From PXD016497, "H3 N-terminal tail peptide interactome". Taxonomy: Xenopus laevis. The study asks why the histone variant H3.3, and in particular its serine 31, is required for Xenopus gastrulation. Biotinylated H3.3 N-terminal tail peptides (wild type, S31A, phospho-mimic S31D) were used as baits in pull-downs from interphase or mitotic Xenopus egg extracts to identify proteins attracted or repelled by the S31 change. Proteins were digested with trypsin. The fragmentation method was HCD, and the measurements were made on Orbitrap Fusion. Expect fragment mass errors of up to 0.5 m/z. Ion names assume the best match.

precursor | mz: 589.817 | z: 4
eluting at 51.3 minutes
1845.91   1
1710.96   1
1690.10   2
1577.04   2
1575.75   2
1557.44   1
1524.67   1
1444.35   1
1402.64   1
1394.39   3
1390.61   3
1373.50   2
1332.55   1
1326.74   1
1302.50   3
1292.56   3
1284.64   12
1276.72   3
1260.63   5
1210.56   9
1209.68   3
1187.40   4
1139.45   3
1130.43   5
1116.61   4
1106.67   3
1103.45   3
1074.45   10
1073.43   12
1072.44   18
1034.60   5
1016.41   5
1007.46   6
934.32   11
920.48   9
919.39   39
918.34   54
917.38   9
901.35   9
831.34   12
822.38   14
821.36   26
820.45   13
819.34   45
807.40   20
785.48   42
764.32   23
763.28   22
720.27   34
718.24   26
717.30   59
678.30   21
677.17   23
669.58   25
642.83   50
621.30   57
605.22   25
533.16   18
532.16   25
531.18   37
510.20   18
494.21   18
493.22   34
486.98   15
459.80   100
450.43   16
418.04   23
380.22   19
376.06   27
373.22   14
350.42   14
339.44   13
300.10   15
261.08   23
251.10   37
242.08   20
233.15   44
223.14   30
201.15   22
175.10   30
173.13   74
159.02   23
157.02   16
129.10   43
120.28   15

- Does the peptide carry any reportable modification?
  Nope.

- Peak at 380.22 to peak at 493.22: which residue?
  Difference 113.00, in line with leucine or isoleucine (L/I) (residue mass 113.08).

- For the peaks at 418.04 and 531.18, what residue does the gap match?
  A difference of 113.14 is observed; it matches leucine or isoleucine (L/I), residue mass 113.08.

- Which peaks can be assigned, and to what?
  175.10 -> y1; 418.04 -> y3; 531.18 -> y4; 717.30 -> y5; 901.35 -> y7; 1072.44 -> y9; 1209.68 -> y10; 605.22 -> y10++; 669.58 -> y11++; 819.34 -> y14++; 251.10 -> b2; 380.22 -> b3; 493.22 -> b4; 621.30 -> b5; 720.27 -> b6; 510.20 -> b9++; 1284.64 -> b11; 642.83 -> b11++; 764.32 -> b14++; 157.02 -> y1-H2O; 233.15 -> b2-H2O; 223.14 -> a2; 159.02 -> imm(W); 718.24 -> y5 isotope; 1073.43 -> y9 isotope

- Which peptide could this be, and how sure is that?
  HIEIQVLADKHGNALWLNER
Certainty: 0.99

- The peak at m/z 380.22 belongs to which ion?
  Identity of m/z 380.22: b3 - the first 3 residues (HIE), charge 1+.

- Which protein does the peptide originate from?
  Propionyl-CoA carboxylase alpha chain, mitochondrial (pcca.L, A0A1L8HH71), residues 265 to 284.

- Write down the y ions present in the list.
  y1, y3, y4, y5, y7, y9, y10, y11 and y14.